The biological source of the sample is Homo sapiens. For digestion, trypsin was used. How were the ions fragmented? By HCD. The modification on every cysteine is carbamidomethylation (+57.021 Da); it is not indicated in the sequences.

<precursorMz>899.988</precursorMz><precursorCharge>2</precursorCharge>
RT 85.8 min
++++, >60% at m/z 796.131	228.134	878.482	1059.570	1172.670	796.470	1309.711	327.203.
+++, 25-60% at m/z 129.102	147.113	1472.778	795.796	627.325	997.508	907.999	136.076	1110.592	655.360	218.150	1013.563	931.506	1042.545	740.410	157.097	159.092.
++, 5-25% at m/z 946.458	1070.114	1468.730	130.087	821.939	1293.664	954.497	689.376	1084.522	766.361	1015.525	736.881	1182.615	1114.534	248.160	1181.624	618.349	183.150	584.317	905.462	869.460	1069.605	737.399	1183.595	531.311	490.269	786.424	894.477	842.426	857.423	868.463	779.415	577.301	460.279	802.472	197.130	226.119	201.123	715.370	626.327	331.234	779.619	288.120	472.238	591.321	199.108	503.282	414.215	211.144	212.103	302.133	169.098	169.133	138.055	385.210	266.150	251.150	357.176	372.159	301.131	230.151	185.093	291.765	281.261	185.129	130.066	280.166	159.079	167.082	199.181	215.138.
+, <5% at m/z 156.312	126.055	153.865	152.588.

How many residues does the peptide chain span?
The peptide has 16 residues.

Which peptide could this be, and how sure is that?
{"(+43.01)-IAVYHLQELASAELAK": 0.99}

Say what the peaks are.
- 147.113: y1
- 218.150: y2
- 331.234: y3
- 460.279: y4
- 531.311: y5
- 618.349: y6
- 689.376: y7
- 802.472: y8
- 931.506: y9
- 1059.570: y10
- 1309.711: y12
- 655.360: y12++
- 1472.778: y13
- 736.881: y13++
- 786.424: y14++
- 821.939: y15++
- 157.097: b1
- 228.134: b2
- 327.203: b3
- 490.269: b4
- 627.325: b5
- 740.410: b6
- 868.463: b7
- 997.508: b8
- 1110.592: b9
- 1181.624: b10
- 591.321: b10++
- 1468.730: b13
- 130.087: y1-NH3
- 201.123: y2-NH3
- 1042.545: y10-NH3
- 626.327: b11-NH3++
- 129.102: a1
- 185.129: int(LA)
- 251.150: int(HL)
- 288.120: int(SAE)
- 301.131: int(YH)
- 385.210: int(AELA)
- 414.215: int(YHL)
- 136.076: Y immonium
- 869.460: b7 isotope